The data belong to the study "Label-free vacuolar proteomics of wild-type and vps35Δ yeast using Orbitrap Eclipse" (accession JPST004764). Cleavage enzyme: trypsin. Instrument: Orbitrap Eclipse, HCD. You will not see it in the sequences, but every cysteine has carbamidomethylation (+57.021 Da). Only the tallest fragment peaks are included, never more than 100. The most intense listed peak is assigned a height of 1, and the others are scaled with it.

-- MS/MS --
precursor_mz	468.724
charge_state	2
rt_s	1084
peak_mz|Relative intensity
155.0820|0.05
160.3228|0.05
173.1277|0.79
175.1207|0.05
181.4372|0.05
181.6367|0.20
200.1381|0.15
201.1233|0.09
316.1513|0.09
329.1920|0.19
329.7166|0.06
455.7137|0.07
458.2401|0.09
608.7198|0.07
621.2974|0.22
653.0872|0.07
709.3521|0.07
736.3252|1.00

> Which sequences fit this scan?
SIDYEGPR 99%

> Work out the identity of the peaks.
y1 (175.1207), y3 (329.1920), y4 (458.2401), y5 (621.2974), y6 (736.3252), b2 (201.1233), b3 (316.1513), a2 (173.1277), internal GP (155.0820)

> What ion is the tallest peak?
At m/z 736.3252: y6, corresponding to the last 6 residues (DYEGPR), charge 1+.